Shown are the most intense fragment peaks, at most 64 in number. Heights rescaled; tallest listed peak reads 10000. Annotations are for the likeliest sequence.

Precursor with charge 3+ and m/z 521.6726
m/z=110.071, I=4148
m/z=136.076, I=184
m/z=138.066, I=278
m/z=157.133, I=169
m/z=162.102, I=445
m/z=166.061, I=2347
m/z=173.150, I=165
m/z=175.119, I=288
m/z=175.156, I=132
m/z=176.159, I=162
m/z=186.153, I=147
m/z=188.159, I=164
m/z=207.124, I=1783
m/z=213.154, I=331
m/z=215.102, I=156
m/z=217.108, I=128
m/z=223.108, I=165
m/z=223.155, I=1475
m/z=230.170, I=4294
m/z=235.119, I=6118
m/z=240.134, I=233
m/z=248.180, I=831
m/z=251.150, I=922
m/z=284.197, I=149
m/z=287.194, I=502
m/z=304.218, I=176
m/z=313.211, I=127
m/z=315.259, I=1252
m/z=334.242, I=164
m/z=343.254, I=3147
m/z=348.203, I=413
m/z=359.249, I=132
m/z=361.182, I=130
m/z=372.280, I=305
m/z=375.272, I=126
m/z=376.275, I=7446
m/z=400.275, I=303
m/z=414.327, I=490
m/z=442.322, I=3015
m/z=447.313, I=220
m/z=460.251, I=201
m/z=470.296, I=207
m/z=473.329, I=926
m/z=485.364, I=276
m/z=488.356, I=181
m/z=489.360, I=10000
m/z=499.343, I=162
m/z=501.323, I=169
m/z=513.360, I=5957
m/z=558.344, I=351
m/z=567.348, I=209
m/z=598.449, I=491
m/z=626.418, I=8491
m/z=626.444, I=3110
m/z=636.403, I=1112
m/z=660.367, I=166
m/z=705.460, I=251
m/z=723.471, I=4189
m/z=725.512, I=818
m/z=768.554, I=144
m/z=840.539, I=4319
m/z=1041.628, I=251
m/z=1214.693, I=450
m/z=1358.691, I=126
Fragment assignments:
376.28  y1 +K(+229.16)
489.36  y2 +I
626.42  y3 +H
723.47  y4 +P
343.25  b1 +(+229.16)-L
442.32  b2 +V
513.36  b3 +A
626.44  b4 +I
725.51  b5 +V
840.54  b6 +D
359.25  y1-17
705.46  y4-18
315.26  a1
414.33  a2
485.36  a3
598.45  a4
207.12  int. PH-28
215.10  int. VD
223.16  int. HI-28
235.12  int. PH
251.15  int. HI
284.20  int. VAI
348.20  int. PHI
110.07  immonium H
230.17  tag ion
Candidates: {"(+229.16)-LVAIVDPHIK(+229.16)": 0.99}
Modifications: a TMT 6/10/11-plex tag on the N-terminus and a TMT 6/10/11-plex tag on K10
Molecular formula: C68[13C]8H129N15[15N]2O17
Calculated mass: 1561.9961 Da
Species: Homo sapiens
Precursor neutral mass: 1561.996 Da
Order not shown by the fragments: none

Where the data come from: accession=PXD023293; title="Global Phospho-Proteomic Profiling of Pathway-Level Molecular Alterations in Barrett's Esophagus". The sample under study is from Homo sapiens. Sample details: material: esophageal biopsy; multiplexed: Barrett's esophagus, paired adjacent normal and non-Barrett's control biopsies. Proteolysis: trypsin. Acquired on Q Exactive HF-X. Peaks come from MaxQuant's processed lists, in which most multiply charged fragments are given as 1+.